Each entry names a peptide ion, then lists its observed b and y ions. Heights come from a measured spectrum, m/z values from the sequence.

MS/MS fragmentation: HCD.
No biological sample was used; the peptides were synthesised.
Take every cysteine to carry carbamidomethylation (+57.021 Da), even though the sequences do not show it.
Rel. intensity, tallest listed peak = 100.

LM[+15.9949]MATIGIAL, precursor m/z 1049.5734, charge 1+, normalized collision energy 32
261.127 → 100 = b2
392.167 → 64 = b3
463.204 → 29 = b4
564.252 → 23 = b5
734.358 → 14 = b7
203.139 → 8 = y2
677.336 → 6 = b6

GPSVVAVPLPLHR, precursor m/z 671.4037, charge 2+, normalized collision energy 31
732.452 → 100 = y6
902.557 → 42 = y8
1001.625 → 26 = y9
831.520 → 22 = y7
511.287 → 9 = b6
522.315 → 8 = y4
242.114 → 7 = b3
341.182 → 7 = b4
610.356 → 5 = b7
155.081 → 4 = b2
175.119 → 4 = y1
440.250 → 3 = b5
1100.694 → 2 = y10

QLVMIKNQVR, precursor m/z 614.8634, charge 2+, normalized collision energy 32
888.508 → 100 = y7
644.384 → 91 = y5
987.577 → 87 = y8
757.468 → 67 = y6
242.150 → 45 = b2
516.289 → 42 = y4
175.119 → 40 = y1
494.292 → 36 = y8²⁺
341.218 → 34 = b3
379.238 → 24 = y6²⁺
444.758 → 24 = y7²⁺
550.834 → 12 = y9²⁺
402.246 → 10 = y3
472.259 → 7 = b4
322.696 → 6 = y5²⁺
274.187 → 4 = y2
585.343 → 3 = b5
827.481 → 3 = b7
1100.661 → 3 = y9